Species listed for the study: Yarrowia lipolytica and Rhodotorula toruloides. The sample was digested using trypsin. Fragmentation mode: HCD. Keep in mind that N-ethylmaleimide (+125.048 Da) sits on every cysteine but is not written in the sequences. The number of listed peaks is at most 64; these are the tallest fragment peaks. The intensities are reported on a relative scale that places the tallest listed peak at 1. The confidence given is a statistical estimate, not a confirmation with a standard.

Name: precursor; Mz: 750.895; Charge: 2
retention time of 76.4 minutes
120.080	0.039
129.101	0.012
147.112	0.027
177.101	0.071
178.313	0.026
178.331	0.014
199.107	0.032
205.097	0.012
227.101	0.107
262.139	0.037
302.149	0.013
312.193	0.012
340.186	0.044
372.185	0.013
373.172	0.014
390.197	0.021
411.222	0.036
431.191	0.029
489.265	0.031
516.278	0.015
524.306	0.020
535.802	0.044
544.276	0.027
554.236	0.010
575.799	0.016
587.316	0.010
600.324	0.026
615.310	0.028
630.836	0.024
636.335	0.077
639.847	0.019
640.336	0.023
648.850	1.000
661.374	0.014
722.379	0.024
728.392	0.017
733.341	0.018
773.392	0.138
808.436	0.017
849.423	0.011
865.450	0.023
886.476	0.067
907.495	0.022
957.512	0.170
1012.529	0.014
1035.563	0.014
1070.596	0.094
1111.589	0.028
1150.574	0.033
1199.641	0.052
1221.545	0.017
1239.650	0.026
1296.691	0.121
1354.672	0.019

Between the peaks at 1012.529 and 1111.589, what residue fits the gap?
That is a gap of 99.060, so it matches valine (V) (residue mass 99.068).

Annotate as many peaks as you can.
147.11 (y1), 262.14 (y2), 390.20 (y3), 489.27 (y4), 636.34 (y5), 773.39 (y6), 886.48 (y7), 957.51 (y8), 1070.60 (y9), 535.80 (y9 2+), 1199.64 (y10), 600.32 (y10 2+), 1296.69 (y11), 648.85 (y11 2+), 722.38 (y12 2+), 205.10 (b2), 302.15 (b3), 431.19 (b4), 544.28 (b5), 615.31 (b6), 728.39 (b7), 865.45 (b8), 1012.53 (b9), 1111.59 (b10), 1239.65 (b11), 1354.67 (b12), 129.10 (y1-H2O), 372.19 (y3-H2O), 373.17 (y3-NH3), 639.85 (y11-H2O 2+), 640.34 (y11-NH3 2+), 177.10 (a2), 516.28 (a5), 587.32 (a6), 199.11 (int(PE-CO)), 227.10 (int(PE)), 340.19 (int(PEI)), 411.22 (int(PEIA)), 524.31 (int(PEIAL)), 120.08 (imm F)

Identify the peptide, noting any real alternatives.
GFPEIALHFVQDK
Confidence: near certain
Alternative assignments: nothing close